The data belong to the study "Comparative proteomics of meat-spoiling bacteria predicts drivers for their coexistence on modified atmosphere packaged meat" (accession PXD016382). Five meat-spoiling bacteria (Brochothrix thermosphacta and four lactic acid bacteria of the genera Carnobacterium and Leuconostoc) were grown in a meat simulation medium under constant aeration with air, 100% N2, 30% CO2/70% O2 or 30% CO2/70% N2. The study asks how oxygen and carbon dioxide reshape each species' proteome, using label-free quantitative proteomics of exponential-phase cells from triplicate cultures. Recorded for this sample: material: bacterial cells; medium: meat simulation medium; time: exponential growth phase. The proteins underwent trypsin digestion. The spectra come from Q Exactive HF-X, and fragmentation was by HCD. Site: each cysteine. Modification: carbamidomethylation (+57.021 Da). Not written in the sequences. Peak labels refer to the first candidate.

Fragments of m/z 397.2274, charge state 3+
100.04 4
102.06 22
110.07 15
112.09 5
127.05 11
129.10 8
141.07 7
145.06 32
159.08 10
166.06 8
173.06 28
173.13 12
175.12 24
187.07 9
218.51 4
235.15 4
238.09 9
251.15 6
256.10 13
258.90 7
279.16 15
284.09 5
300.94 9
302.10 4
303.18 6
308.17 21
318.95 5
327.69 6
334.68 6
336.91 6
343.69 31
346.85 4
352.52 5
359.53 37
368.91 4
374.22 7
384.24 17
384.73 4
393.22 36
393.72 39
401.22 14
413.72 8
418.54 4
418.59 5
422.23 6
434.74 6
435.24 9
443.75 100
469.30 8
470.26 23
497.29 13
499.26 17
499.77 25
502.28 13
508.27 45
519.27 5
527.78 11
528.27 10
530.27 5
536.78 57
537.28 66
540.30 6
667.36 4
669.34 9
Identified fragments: immonium E = 102.06 | immonium H = 110.07 | immonium R-NH3 = 112.09 | y1 = 175.12 | b2 = 251.15 | y4^2+ = 279.16 | b3 = 308.17 | y5^2+ = 327.69 | y9^3+ = 359.53 | y6^2+ = 384.24 | b8-H2O^2+ = 434.74 | b8-NH3^2+ = 435.24 | b8^2+ = 443.75 | y8^2+ = 470.26 | b9-H2O^2+ = 499.26 | b9-NH3^2+ = 499.77 | b9^2+ = 508.27 | y9-NH3^2+ = 530.27 | y4-NH3 = 540.30
Hits:
1. IHGDIPPRER (fairly high)
Modified residues: none
Calculated mass: 1188.6364 Da
Precursor mass error: +20.2 ppm
Bonds covered: 8 of 9
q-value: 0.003
Taxon: Carnobacterium maltaromaticum
Neutral mass: 1188.660 Da